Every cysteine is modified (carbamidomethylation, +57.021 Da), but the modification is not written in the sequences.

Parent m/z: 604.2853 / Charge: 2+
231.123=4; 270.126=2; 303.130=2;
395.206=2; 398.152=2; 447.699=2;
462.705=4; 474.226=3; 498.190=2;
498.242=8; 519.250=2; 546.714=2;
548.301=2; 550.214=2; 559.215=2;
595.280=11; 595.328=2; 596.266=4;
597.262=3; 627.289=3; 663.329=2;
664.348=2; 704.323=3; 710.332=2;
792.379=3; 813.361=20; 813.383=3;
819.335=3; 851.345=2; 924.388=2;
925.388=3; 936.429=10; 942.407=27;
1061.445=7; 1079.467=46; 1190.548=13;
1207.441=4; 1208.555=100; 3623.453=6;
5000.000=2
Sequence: KHEWEGHER
Match probability: 99%
Lower-ranked matches: none close
Formula: C52H74N18O16
Calculated monoisotopic mass: 1206.5530 Da
Bonds covered: 5 of 8
Stretches of unproven order: G6-R9
Annotation: 498.24 y4 | 627.29 y5 | 813.36 y6 | 942.41 y7 | 1079.47 y8 | 395.21 b3 | 710.33 b5 | 924.39 y7-H2O | 925.39 y7-NH3 | 462.71 y7-H2O 2+ | 1061.45 y8-H2O | 595.28 precursor-H2O 2+

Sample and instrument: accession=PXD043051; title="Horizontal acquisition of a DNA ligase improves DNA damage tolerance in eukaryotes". Organism(s): Adineta vaga. Sample conditions: material: whole animal soluble protein extract. Digest: trypsin. Instrument: timsTOF Pro.